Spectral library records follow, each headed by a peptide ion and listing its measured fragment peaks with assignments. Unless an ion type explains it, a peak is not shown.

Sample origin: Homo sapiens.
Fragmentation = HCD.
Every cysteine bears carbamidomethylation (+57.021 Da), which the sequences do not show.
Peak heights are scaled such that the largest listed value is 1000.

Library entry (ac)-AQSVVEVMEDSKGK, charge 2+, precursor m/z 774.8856
m=114.056 i=101 = b1
m=129.103 i=50 = y1-H2O
m=204.135 i=75 = y2
m=214.121 i=41 = a2
m=229.120 i=47 = int. VE
m=242.115 i=382 = b2
m=301.152 i=41 = a3
m=311.136 i=998 = b3-H2O
m=329.147 i=361 = b3
m=332.231 i=47 = y3
m=400.220 i=55 = a4
m=410.205 i=885 = b4-H2O
m=415.221 i=15 = int. SVVE
m=419.264 i=175 = y4
m=428.216 i=335 = b4
m=463.151 i=37 = int. MEDS
m=527.285 i=179 = b5
m=534.291 i=109 = y5
m=561.284 i=40 = y10++
m=645.325 i=31 = y6-H2O
m=654.335 i=51 = y12++
m=656.329 i=82 = b6
m=663.335 i=125 = y6
m=709.355 i=40 = y13-H2O++
m=718.363 i=57 = y13++
m=755.401 i=36 = b7
m=765.883 i=15 = precursor-H2O++
m=794.374 i=325 = y7
m=893.442 i=286 = y8
m=1004.477 i=89 = y9-H2O
m=1022.487 i=494 = y9
m=1103.547 i=42 = y10-H2O
m=1121.555 i=1000 = y10
m=1220.628 i=109 = y11
m=1221.627 i=110 = y11 isotope
m=1307.656 i=175 = y12
ID confidence: 0.99

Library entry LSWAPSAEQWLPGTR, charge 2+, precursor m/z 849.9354
m=159.092 i=303 = imm W
m=173.129 i=18 = a2
m=175.119 i=68 = y1
m=201.124 i=19 = b2
m=256.107 i=21 = int. SW-H2O
m=258.124 i=22 = int. WA
m=274.120 i=21 = int. SW
m=333.189 i=16 = y3
m=345.156 i=66 = int. SWA
m=369.193 i=263 = b3-H2O
m=385.175 i=49 = int. PSAE
m=387.205 i=147 = b3
m=413.218 i=30 = y4-NH3
m=430.243 i=1000 = y4
m=440.232 i=207 = b4-H2O
m=458.238 i=141 = b4
m=513.230 i=27 = int. PSAEQ
m=543.326 i=145 = y5
m=621.316 i=118 = y11++
m=624.323 i=17 = b6-H2O
m=729.410 i=53 = y6
m=824.410 i=16 = b8-H2O
m=857.464 i=69 = y7
m=986.514 i=72 = y8
m=1057.553 i=26 = y9
m=1144.587 i=29 = y10
m=1241.636 i=667 = y11
m=1251.634 i=23 = b11-H2O
m=1252.605 i=17 = b11-NH3
m=1269.641 i=22 = b11
m=1312.671 i=56 = y12
ID confidence: 0.99

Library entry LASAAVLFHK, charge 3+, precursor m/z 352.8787
m=110.072 i=983 = imm H
m=115.087 i=81 = int. AA-CO
m=120.081 i=567 = imm F
m=129.103 i=226 = y1-H2O
m=130.087 i=133 = y1-NH3
m=131.082 i=939 = int. AS-CO
m=141.067 i=125 = int. AS-H2O
m=143.082 i=68 = int. AA
m=143.118 i=228 = int. AV-CO
m=147.113 i=173 = y1
m=157.134 i=698 = a2
m=159.077 i=779 = int. AS
m=171.114 i=104 = int. AV
m=185.129 i=289 = b2
m=212.103 i=526 = int. ASA-H2O
m=230.114 i=609 = int. ASA
m=242.150 i=81 = int. AAV
m=254.150 i=83 = b3-H2O
m=257.140 i=162 = int. FH-CO
m=266.162 i=707 = y2-H2O
m=284.172 i=698 = y2
m=285.136 i=1000 = int. FH
m=301.151 i=266 = int. ASAA
m=325.188 i=186 = b4-H2O
m=329.182 i=94 = int. SAAV
m=343.197 i=91 = b4
m=357.720 i=136 = y6++
m=386.241 i=74 = a5
m=393.237 i=86 = y7++
m=396.227 i=88 = b5-H2O
m=398.220 i=433 = int. LFH
m=413.230 i=97 = y3-H2O
m=414.233 i=102 = b5
m=431.241 i=546 = y3
m=497.289 i=100 = int. VLFH
m=526.318 i=82 = y4-H2O
m=544.326 i=849 = y4
m=643.394 i=508 = y5
m=714.432 i=520 = y6
m=785.470 i=157 = y7
ID confidence: 0.99

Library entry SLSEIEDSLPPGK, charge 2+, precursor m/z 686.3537
m=102.055 i=43 = imm E
m=129.102 i=171 = y1-H2O
m=130.086 i=123 = y1-NH3
m=147.113 i=189 = y1
m=173.128 i=575 = a2
m=183.112 i=45 = b2-H2O
m=189.087 i=32 = int. SE-CO
m=201.123 i=337 = b2
m=204.134 i=174 = y2
m=215.138 i=33 = int. EI-CO
m=217.081 i=109 = int. SE
m=243.134 i=44 = int. EI
m=270.146 i=152 = b3-H2O
m=288.155 i=36 = b3
m=301.186 i=230 = y3
m=380.232 i=27 = y4-H2O
m=398.239 i=1000 = y4
m=399.187 i=102 = b4-H2O
m=598.356 i=25 = y6
m=713.379 i=106 = y7
m=842.420 i=120 = y8
m=955.515 i=97 = y9
m=1171.573 i=127 = y11
ID confidence: 0.99

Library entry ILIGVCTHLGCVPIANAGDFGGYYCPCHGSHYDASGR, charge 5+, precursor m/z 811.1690
m=120.081 i=292 = imm F
m=136.076 i=441 = imm Y
m=183.149 i=514 = int. PI-CO
m=186.087 i=230 = int. AN
m=199.181 i=1000 = a2
m=211.144 i=240 = int. PI
m=227.175 i=859 = b2
m=282.182 i=273 = int. PIA
m=358.137 i=115 = int. NAGD
m=390.210 i=424 = y4
m=396.225 i=226 = int. PIAN
m=467.260 i=152 = int. PIANA
m=505.239 i=99 = y5
m=612.819 i=124 = b11++
m=672.281 i=781 = y12++
m=743.784 i=144 = y13-NH3++
m=752.297 i=390 = y13++
m=805.363 i=168 = y7
m=833.829 i=213 = y14++
m=834.329 i=350 = y14++ isotope
m=892.400 i=113 = y8
m=910.382 i=376 = y25+++
m=915.370 i=99 = y15++
m=943.870 i=259 = y16++
m=949.410 i=349 = y9
m=972.382 i=619 = y17++
m=1045.914 i=385 = y18++
m=1086.479 i=163 = y10
m=1103.428 i=166 = y19++
m=1131.941 i=382 = y20++
m=1167.457 i=151 = y21++
m=1259.996 i=241 = y23++
m=1323.695 i=302 = b12
m=1343.558 i=480 = y12
ID confidence: 0.99

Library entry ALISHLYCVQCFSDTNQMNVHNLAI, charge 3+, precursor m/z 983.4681
m=120.081 i=668 = imm F
m=132.102 i=264 = y1
m=133.043 i=576 = imm C(cam)
m=136.076 i=333 = imm Y
m=157.134 i=461 = a2
m=185.129 i=468 = b2
m=200.140 i=146 = int. VQ-CO
m=203.139 i=302 = y2
m=228.134 i=382 = int. VQ
m=251.150 i=211 = int. HL
m=252.109 i=291 = int. HN
m=299.172 i=271 = int. NLA
m=338.183 i=216 = int. ISH
m=365.194 i=178 = int. HNL
m=388.167 i=247 = int. CVQ
m=436.231 i=209 = int. HNLA
m=479.746 i=332 = b8++
m=494.310 i=208 = a5
m=504.294 i=202 = b5-H2O
m=522.303 i=619 = b5
m=567.327 i=397 = y5
m=607.396 i=330 = a6
m=635.387 i=911 = b6
m=780.445 i=216 = y7
m=798.452 i=502 = b7
m=911.482 i=299 = y8
m=958.485 i=905 = b8
m=1057.551 i=1000 = b9
m=1185.613 i=768 = b10
m=1254.644 i=392 = y11
ID confidence: 0.99